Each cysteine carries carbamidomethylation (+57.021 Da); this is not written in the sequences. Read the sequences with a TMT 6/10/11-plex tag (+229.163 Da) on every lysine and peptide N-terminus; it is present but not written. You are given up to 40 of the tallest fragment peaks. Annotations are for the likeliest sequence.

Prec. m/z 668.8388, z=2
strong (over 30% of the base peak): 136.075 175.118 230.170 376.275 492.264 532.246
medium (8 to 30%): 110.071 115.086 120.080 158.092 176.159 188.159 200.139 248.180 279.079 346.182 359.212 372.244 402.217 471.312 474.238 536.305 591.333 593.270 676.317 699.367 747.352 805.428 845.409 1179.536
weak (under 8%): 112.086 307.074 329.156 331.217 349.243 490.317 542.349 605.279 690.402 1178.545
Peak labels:
ion	m/z
Imm-R-NH3	112.086
Imm-F	120.080
y1-NH3+	158.092
y1+	175.118
tag ion	230.170
y3-NH3+	329.156
y3+	346.182
a1+	349.243
b2+	492.264
y5+	532.246
b3+	591.333
b4+	690.402
b5+	805.428
y8+	845.409
Best candidate: FDVVDGEGNR (confidence 99%)
Mods: only the fixed ones; Calculated mass: 1335.6622 Da; Precursor mass error: +0.6 ppm; Explained intensity: 52%; Bond coverage: 6 of 9; Source protein: Extracellular matrix organizing protein FRAS1 (FRAS1, Q86XX4); Species: Homo sapiens; Precursor neutral mass: 1335.663 Da; Order not fixed by the main ion series: F1-D2, G6-E7, G8-N9

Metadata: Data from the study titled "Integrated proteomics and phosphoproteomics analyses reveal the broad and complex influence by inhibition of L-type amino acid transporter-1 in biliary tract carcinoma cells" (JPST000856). The sample under study is from Homo sapiens. Recorded for this sample: strain: KKU-100; material: biliary tract cancer cells; extract: whole proteome. The digestion used trypsin. For these measurements the instrument was Q Exactive.